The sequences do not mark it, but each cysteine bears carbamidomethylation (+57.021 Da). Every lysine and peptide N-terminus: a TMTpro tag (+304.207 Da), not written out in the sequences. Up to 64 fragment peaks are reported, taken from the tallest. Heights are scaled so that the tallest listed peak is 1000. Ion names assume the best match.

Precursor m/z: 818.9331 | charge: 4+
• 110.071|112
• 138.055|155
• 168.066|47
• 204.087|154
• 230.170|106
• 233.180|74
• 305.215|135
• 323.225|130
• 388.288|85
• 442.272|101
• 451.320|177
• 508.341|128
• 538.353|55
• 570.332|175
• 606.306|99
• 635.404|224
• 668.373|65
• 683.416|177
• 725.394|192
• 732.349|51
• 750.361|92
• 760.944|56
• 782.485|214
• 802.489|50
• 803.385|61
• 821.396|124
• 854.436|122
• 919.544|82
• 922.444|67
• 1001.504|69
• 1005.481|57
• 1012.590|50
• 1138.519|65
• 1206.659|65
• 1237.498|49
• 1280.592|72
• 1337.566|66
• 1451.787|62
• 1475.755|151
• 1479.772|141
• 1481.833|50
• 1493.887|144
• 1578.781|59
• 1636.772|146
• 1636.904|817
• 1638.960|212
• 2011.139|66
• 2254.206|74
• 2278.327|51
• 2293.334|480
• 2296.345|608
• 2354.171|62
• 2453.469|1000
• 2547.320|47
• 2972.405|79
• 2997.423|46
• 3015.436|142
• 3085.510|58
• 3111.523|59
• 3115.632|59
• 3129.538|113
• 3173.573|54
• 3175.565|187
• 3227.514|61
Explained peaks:
ion	m/z
y1	451.320
y2	508.341
y3	668.373
y4	725.394
y5	854.436
y6	1001.504
y15	2354.171
b1	442.272
b2	570.332
b3	683.416
b4	782.485
b5	919.544
b8	1206.659
b9	1638.960
b12	2011.139
b14-H2O	2254.206
imm. H	110.071
whole tag	305.215
Top hit: HQLVHTGEKPFQCTFEGCGK
Confidence: very strong
Mods: only the fixed ones
Chemical formula: C126[13C]21H229N33[15N]6O40S2
Calculated monoisotopic mass: 3271.7052 Da
Mass error: -0.6 ppm
Intensity explained: 25%
Cleavages seen: 14 of 19
Species: Rattus norvegicus
Residues the ladder does not order: T6-E8, P10-Q12, C13-T14

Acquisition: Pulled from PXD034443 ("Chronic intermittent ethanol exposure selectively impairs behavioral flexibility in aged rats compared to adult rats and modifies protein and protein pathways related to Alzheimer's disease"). The sample under study is from Rattus norvegicus. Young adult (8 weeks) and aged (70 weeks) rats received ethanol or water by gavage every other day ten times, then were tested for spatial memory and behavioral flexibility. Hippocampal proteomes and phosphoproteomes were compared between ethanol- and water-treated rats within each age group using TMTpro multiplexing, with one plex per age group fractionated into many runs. The digestion used trypsin. These spectra were measured on Q Exactive HF.